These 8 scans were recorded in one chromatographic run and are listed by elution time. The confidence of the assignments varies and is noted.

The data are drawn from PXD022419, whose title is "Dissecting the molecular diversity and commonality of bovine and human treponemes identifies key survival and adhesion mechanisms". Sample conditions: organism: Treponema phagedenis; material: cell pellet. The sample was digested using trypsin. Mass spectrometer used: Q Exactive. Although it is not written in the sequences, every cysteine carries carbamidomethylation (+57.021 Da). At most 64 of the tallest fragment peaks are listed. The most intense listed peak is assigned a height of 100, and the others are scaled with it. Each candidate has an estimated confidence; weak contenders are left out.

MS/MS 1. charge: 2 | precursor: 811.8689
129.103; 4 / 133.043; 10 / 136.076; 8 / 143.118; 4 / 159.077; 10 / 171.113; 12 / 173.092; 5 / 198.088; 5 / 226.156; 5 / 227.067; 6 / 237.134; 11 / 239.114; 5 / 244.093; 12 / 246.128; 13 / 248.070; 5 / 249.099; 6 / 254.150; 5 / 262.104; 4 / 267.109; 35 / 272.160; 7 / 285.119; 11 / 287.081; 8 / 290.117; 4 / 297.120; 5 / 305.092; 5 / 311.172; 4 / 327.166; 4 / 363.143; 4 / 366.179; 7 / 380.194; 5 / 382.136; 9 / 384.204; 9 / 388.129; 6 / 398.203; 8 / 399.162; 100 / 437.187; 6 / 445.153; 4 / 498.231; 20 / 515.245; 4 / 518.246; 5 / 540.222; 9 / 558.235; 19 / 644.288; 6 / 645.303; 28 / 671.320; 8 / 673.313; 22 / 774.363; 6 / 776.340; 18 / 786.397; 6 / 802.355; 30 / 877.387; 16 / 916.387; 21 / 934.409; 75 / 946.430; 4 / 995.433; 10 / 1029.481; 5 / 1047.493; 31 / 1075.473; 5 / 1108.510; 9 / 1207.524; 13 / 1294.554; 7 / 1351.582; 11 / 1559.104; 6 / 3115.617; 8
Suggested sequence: LGTGSCIGTMFVHEN
Est. probability: 0.99
Calculated mass: 1621.7229 Da | Matched intensity: 70% | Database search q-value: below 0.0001 | Source protein: Glutamate 5-kinase (proB, A0A0B7GZ15)
Peak annotations:
C(cam) immonium	133.043
a2	143.118
internal GT	159.077
b2	171.113
internal VH	237.134
internal HE-CO	239.114
y2-H2O	244.093
internal SC	248.070
internal HE-H2O	249.099
b3-H2O	254.150
y2	262.104
internal HE	267.109
b3	272.160
internal GSC-H2O	287.081
internal GTM	290.117
internal GSC	305.092
b4-H2O	311.172
internal VHE	366.179
y3-NH3	382.136
internal FVH	384.204
b5-H2O	398.203
y3	399.162
internal GTMF	437.187
y4	498.231
y9-H2O^2+	515.245
b6-H2O	558.235
y5	645.303
b7-H2O	671.320
y6	776.340
y7	877.387
y8	934.409
y9-H2O	1029.481
y9	1047.493
y10	1207.524
y11	1294.554
y12	1351.582

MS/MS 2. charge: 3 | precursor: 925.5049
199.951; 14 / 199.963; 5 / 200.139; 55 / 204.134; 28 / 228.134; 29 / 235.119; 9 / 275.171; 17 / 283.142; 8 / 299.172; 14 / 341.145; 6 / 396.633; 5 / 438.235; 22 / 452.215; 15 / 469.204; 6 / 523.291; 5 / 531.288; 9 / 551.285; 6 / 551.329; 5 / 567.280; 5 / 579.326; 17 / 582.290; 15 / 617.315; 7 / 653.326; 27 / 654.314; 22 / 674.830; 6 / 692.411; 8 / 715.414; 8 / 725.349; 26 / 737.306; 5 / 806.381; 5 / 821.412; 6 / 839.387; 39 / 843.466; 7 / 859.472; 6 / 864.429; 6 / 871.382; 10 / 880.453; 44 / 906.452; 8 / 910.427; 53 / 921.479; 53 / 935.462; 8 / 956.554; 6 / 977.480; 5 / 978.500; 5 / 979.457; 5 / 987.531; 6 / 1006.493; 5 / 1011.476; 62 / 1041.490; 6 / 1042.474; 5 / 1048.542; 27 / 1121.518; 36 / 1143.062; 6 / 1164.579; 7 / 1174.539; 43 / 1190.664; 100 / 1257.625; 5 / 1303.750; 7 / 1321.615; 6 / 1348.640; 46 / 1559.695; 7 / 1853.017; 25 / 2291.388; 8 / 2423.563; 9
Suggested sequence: VVTAAHIDNPPEQVLPHLQALAQQGK
Est. probability: 0.90
Calculated mass: 2773.4875 Da | Matched intensity: 25% | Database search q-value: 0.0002 | Source protein: TPR repeat-containing protein TP_0095 (FUT82_03915, A0A0B7GRR9)
Peak annotations:
y2	204.134
internal PPEQ	452.215
y5	531.288
internal PPEQV	551.285
a6	551.329
b6	579.326
b7	692.411
y7	715.414
y8	843.466
b9	921.479
y9	956.554
y11	1190.664
y12	1303.750

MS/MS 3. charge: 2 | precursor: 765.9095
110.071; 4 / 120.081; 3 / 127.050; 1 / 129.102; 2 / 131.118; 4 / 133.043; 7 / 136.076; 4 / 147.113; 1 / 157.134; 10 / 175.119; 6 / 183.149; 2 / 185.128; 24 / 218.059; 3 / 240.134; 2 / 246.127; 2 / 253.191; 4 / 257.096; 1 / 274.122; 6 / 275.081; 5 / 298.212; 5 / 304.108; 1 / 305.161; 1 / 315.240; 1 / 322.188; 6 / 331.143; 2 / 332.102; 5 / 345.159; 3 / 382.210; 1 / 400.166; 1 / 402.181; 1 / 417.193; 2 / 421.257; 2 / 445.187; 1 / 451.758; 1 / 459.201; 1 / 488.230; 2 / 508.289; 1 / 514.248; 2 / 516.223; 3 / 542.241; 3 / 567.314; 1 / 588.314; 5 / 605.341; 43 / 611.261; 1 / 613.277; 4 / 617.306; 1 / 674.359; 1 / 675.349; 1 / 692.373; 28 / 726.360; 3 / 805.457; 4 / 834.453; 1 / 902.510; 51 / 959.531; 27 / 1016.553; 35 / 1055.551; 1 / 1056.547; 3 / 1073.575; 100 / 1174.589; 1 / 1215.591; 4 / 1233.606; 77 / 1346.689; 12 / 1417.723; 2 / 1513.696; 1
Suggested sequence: IAICGGGPLSPSVFR
Est. probability: 0.99
Calculated mass: 1529.8024 Da | Matched intensity: 90% | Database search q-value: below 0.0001
Peak annotations:
F immonium	120.081
C(cam) immonium	133.043
a2	157.134
y1	175.119
b2	185.128
internal CG	218.059
internal IC-CO	246.127
internal IC	274.122
internal CGG	275.081
b3	298.212
y2-NH3	305.161
y2	322.188
internal ICG	331.143
internal CGGG	332.102
internal AIC	345.159
internal AICG	402.181
y3	421.257
y8^2+	451.758
y4	508.289
y5-NH3	588.314
y5	605.341
y12^2+	617.306
y6-H2O	674.359
y6-NH3	675.349
y6	692.373
b8	726.360
y7	805.457
y8	902.510
y9	959.531
y10	1016.553
y11-NH3	1056.547
y11	1073.575
y12-H2O	1215.591
y12	1233.606
y13	1346.689
y14	1417.723

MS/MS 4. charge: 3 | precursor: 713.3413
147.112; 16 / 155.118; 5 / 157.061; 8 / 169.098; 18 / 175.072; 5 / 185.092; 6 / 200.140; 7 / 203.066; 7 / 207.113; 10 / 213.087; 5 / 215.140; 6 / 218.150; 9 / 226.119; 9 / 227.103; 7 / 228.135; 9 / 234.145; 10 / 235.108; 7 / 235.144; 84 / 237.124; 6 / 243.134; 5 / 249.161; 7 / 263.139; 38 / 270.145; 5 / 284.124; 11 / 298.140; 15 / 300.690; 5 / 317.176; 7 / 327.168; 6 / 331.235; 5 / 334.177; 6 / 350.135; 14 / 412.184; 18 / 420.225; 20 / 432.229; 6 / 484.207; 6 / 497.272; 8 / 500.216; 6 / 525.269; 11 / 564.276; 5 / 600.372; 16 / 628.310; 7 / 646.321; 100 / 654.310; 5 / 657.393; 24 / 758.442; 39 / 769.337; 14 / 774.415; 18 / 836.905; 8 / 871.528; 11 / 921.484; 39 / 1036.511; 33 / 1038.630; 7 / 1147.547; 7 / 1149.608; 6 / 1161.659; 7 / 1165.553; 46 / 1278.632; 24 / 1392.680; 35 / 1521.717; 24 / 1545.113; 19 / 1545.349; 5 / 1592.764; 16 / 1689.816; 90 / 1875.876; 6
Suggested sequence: VYADPAENLEDFKPEWSK
Est. probability: 0.99
Calculated mass: 2137.0004 Da | Matched intensity: 75% | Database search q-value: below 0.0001 | Source protein: DUF3160 domain-containing protein (TPHV1_20010, A0A0B7GSM1)
Peak annotations:
y1	147.112
internal PA	169.098
internal DP-CO	185.092
internal NL-CO	200.140
internal YA-CO	207.113
internal DP	213.087
internal LE-CO	215.140
internal PE	227.103
internal NL	228.135
y2	234.145
internal YA	235.108
a2	235.144
internal LE	243.134
b2	263.139
internal ADP	284.124
internal PAE	298.140
b3	334.177
internal YAD	350.135
internal PAEN	412.184
y3	420.225
internal PEWS	500.216
internal PAENL	525.269
y5-H2O	628.310
y5	646.321
internal PAENLE	654.310
y6	774.415
y7	921.484
y8	1036.511
y9-H2O	1147.547
y9	1165.553
y10	1278.632
y11	1392.680
y12	1521.717
y13	1592.764
y14	1689.816
y16	1875.876

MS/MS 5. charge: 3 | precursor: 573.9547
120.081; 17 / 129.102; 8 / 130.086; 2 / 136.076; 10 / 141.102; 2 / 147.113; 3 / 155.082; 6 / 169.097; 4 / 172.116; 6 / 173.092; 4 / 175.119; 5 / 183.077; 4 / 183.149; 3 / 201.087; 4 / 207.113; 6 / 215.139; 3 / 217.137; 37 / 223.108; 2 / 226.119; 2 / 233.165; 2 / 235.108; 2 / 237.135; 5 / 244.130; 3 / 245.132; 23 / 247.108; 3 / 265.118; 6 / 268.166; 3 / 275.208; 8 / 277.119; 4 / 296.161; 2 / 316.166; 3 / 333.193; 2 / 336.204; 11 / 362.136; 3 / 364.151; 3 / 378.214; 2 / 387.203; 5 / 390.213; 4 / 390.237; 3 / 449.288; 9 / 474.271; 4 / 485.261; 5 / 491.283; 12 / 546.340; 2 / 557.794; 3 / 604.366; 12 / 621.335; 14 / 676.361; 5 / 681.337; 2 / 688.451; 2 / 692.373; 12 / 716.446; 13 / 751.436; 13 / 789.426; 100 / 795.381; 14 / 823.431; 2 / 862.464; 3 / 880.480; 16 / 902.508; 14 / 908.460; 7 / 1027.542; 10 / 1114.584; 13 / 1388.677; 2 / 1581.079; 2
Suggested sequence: EAIEYSFEFLTDKK
Est. probability: 0.99
Calculated mass: 1718.8403 Da | Matched intensity: 29% | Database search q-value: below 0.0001 | Source protein: Alanine--tRNA ligase (alaS, A0A0B7GYM9)
Peak annotations:
F immonium	120.081
y1-H2O	129.102
y1-NH3	130.086
Y immonium	136.076
y1	147.113
a2	173.092
b2-H2O	183.077
b2	201.087
y2	275.208
b3-H2O	296.161
internal SFE	364.151
y3	390.237
y4	491.283
y9^2+	557.794
y5	604.366
y6	751.436
y7-H2O	862.464
y7	880.480
y8	1027.542
y9	1114.584
y11-H2O	1388.677
Looks chimeric with: VHVLPLGPLNYQGWK (3+, m/z 574.32): b2 237.135, y2 333.193, b3 336.204, y3 390.213, b4 449.288, b5 546.340, y5 681.337, b7 716.446, y6 795.381, y7 908.460

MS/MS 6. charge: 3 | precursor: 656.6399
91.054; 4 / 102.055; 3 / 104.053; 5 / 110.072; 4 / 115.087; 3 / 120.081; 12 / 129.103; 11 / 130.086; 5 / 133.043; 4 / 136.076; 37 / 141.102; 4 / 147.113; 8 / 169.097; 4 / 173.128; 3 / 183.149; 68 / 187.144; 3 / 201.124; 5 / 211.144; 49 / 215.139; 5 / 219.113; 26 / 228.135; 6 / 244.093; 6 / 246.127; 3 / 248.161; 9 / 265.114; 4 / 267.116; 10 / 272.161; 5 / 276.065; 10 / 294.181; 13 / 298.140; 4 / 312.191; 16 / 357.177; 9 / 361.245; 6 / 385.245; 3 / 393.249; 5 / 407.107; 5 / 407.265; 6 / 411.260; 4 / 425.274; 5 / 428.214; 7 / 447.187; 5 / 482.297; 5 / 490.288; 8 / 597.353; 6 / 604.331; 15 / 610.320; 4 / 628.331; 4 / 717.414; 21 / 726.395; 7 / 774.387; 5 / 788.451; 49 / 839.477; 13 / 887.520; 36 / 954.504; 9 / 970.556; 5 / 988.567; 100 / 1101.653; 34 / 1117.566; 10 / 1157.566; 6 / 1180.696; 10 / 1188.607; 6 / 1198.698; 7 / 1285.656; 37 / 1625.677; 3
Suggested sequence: unassigned
A peptide near this m/z would explain some peaks: LPITVALNELTK (2+, m/z 656.40): y1 147.113, b2 211.144, y2 248.161, y3 361.245, b4 425.274, y4 490.288, y5 604.331, y6 717.414, y7 788.451, y8 887.520, y9 988.567, y10 1101.653, y11 1198.698

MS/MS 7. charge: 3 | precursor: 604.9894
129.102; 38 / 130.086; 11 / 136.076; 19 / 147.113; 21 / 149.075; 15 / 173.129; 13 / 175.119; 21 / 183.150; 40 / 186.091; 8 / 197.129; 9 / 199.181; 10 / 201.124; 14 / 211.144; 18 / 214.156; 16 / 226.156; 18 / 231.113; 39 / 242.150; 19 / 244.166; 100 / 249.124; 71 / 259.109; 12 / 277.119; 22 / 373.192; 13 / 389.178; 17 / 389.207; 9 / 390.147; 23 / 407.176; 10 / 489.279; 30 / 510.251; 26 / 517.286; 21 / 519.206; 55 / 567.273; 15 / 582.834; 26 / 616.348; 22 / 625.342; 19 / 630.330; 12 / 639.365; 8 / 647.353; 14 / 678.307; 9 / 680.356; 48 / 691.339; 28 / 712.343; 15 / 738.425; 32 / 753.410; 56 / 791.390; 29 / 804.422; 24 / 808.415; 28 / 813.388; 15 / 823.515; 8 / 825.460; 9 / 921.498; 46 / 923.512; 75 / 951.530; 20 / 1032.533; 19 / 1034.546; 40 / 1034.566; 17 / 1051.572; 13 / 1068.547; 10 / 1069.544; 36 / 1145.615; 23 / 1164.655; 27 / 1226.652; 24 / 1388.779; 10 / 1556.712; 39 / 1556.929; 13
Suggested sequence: EFMQILQGIHCVLPK
Est. probability: 0.99
Calculated mass: 1811.9426 Da | Matched intensity: 40% | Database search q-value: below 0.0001 | Source protein: dITP/XTP pyrophosphatase (rdgB, A0A0B7GS41)
Peak annotations:
y1-H2O	129.102
y1-NH3	130.086
y1	147.113
y2-H2O	226.156
y2	244.166
a2	249.124
b2-H2O	259.109
b2	277.119
internal MQI	373.192
b3-H2O	390.147
internal FMQ	407.176
internal IHCV	510.251
y10^2+	582.834
y5	616.348
y6	753.410
y8	923.512
y9-NH3	1034.546
y9	1051.572
y10	1164.655
y12-NH3	1388.779
Looks chimeric with: HSDNKIDFQEFMIMPLGADSIHEAIR (5+, m/z 603.70): y1 175.119, y5 625.342, y6 738.425, y7 825.460, y10 1068.547

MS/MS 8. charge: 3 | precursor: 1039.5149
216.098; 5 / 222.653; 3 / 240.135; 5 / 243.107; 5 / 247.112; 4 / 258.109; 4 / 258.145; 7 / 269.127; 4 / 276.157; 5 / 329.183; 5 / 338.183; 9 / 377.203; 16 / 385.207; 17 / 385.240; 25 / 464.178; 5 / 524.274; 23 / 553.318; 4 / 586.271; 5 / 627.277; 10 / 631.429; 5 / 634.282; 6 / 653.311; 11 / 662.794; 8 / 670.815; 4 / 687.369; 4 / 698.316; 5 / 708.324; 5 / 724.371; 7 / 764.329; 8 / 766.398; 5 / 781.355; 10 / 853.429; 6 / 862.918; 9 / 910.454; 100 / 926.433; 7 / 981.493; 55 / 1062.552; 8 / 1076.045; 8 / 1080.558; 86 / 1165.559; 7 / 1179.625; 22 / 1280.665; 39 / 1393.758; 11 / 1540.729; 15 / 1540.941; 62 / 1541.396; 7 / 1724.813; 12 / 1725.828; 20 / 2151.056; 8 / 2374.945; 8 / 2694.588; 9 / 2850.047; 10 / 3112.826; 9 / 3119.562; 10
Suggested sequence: AVSDNFFTENQAASQLLTVVAGSLEFTEK
Est. probability: 0.90
Calculated mass: 3115.5350 Da | Matched intensity: 57% | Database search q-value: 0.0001 | Source protein: ABC transporter permease (FUT82_09550, A0A0B7GY95)
Peak annotations:
internal SQ	216.098
b3-H2O	240.135
internal NQ	243.107
b3	258.145
y2	276.157
internal SQL	329.183
y3	377.203
internal SDNF	464.178
y4	524.274
b6	634.282
y5	653.311
b7-NH3	764.329
y6	766.398
b7	781.355
y7	853.429
y8	910.454
y9	981.493
y10-H2O	1062.552
y10	1080.558
y11	1179.625
y12	1280.665
y13	1393.758